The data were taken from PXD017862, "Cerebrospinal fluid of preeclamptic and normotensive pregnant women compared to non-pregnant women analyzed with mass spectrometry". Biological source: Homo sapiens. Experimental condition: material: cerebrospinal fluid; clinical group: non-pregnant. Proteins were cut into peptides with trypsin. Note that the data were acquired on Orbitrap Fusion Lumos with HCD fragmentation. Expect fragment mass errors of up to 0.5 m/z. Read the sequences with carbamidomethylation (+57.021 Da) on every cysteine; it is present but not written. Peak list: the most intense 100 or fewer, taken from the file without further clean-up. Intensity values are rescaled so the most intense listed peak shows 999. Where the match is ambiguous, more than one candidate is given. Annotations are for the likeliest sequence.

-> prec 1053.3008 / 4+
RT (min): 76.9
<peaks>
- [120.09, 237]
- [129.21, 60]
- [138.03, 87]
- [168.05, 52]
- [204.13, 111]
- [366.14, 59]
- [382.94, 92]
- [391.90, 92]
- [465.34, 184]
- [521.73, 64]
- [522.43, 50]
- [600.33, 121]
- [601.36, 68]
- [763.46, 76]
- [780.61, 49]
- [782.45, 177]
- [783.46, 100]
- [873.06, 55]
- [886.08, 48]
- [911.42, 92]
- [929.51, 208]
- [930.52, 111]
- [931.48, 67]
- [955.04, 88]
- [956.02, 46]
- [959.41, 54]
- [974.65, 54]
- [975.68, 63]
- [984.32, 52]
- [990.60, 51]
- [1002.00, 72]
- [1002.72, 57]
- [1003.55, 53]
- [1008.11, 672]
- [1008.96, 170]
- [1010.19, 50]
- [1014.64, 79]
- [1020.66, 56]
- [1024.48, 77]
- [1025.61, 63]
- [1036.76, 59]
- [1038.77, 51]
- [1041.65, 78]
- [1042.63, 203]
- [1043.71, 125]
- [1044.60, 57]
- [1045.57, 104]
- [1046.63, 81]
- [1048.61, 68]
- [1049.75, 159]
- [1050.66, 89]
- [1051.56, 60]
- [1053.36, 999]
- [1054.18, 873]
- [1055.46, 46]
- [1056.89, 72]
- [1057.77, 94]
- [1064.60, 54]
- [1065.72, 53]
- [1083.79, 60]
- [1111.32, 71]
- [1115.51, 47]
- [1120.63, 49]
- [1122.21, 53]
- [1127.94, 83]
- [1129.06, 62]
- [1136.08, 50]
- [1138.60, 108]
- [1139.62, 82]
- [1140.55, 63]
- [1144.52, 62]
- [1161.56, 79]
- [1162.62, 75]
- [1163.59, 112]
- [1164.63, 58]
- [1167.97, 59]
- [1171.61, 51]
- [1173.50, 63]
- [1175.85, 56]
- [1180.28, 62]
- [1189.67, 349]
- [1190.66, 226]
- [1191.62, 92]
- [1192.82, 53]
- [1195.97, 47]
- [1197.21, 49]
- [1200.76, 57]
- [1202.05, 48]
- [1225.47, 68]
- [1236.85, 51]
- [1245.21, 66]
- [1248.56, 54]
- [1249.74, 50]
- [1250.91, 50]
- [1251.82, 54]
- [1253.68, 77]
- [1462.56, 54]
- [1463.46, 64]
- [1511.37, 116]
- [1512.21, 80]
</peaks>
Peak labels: 600.33 is y5, 763.46 is y6, 1024.48 is y8, 1138.60 is y9, 1462.56 is y26^2+, 782.45 is b8, 391.90 is b8^2+, 929.51 is b9, 465.34 is b9^2+, 521.73 is b10^2+, 1189.67 is b11, 1200.76 is b23^2+, 1120.63 is y9-18, 911.42 is b9-18, 1171.61 is b11-18, 1014.64 is a10, 1042.63 is b10 or b19^2+, 1048.61 is prec-18^4+, 120.09 is Imm-F, 783.46 is b8 isotope, 930.52 is b9 isotope, 1139.62 is y9 isotope, 1190.66 is b11 isotope
Possible identities:
  RTVAAPSVFIFPPSDEQLKSGTASVVCLLNNFYPREAK with an M+1 precursor (confidence 20%)
  RTVAAPSVFIFPPSDEQLKSGTASVVCLLN[Deamidated]NFYPREAK (confidence 10%)
  RTVAAPSVFIFPPSDEQ[Deamidated]LKSGTASVVCLLNNFYPREAK (confidence 5%)
  none of these (confidence 65%)
Precursor neutral mass: 4209.174 Da (M+1 peak)